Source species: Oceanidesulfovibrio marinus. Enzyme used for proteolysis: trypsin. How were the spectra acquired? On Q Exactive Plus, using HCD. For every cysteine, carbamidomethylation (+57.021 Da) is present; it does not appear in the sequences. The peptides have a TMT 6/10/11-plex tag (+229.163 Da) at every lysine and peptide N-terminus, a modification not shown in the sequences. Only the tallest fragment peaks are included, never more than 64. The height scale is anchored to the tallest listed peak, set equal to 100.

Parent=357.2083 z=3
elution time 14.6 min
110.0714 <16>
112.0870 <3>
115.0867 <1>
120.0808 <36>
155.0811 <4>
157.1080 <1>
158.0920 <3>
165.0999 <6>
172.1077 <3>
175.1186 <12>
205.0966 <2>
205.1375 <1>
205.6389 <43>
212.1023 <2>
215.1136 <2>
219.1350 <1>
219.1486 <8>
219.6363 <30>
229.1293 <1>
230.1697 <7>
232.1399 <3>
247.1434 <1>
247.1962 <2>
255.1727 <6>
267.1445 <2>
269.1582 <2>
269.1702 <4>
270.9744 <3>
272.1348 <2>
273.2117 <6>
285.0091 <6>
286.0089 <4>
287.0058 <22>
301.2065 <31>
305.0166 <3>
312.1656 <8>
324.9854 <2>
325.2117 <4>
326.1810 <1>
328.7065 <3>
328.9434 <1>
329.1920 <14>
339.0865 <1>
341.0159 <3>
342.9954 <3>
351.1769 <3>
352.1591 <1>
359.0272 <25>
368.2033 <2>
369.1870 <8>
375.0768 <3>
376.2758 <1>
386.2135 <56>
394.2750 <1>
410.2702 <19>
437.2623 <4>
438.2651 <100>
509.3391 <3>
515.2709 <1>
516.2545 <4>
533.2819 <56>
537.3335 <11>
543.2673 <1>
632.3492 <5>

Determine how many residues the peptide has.
Residues: 8.

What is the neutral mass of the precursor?
It comes to 1068.603 Da, via (m/z − 1.00728) × 3.

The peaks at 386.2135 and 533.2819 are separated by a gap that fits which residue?
The interval measures 147.0684 and matches phenylalanine (F), residue mass 147.0684.

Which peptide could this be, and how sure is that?
AHVFGPGR
Chance of being right: 99%
Runners-up: none close

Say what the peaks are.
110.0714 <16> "imm(H)"
112.0870 <3> "imm(R-NH3)"
115.0867 <1> "unknown"
120.0808 <36> "imm(F)"
155.0811 <4> "int GP"
157.1080 <1> "y1-H2O"
158.0920 <3> "y1-NH3"
165.0999 <6> "y3^2"
172.1077 <3> "unknown"
175.1186 <12> "y1"
205.0966 <2> "int FG"
205.1375 <1> "unknown"
205.6389 <43> "unknown"
212.1023 <2> "int GPG"
215.1136 <2> "y2-NH3"
219.1350 <1> "unknown"
219.1486 <8> "int VF-CO"
219.6363 <30> "b2^2"
229.1293 <1> "unknown"
230.1697 <7> "whole tag"
232.1399 <3> "y2"
247.1434 <1> "int VF"
247.1962 <2> "unknown"
255.1727 <6> "unknown"
267.1445 <2> "y5^2"
269.1582 <2> "unknown"
269.1702 <4> "b3^2"
270.9744 <3> "unknown"
272.1348 <2> "unknown"
273.2117 <6> "a1"
285.0091 <6> "unknown"
286.0089 <4> "unknown"
287.0058 <22> "unknown"
301.2065 <31> "b1"
305.0166 <3> "unknown"
312.1656 <8> "y3-NH3"
324.9854 <2> "unknown"
325.2117 <4> "unknown"
326.1810 <1> "unknown"
328.7065 <3> "unknown"
328.9434 <1> "unknown"
329.1920 <14> "y3"
339.0865 <1> "unknown"
341.0159 <3> "unknown"
342.9954 <3> "unknown"
351.1769 <3> "unknown"
352.1591 <1> "unknown"
359.0272 <25> "unknown"
368.2033 <2> "y4-H2O"
369.1870 <8> "y4-NH3"
375.0768 <3> "unknown"
376.2758 <1> "unknown"
386.2135 <56> "y4"
394.2750 <1> "unknown"
410.2702 <19> "a2"
437.2623 <4> "unknown"
438.2651 <100> "b2"
509.3391 <3> "a3"
515.2709 <1> "unknown"
516.2545 <4> "y5-NH3"
533.2819 <56> "y5"
537.3335 <11> "b3"
543.2673 <1> "unknown"
632.3492 <5> "y6"

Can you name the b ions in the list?
b1, b2 and b3.

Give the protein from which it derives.
Formate dehydrogenase-N subunit alpha (fdnG, A0A6P1ZH23), residues 823 to 830.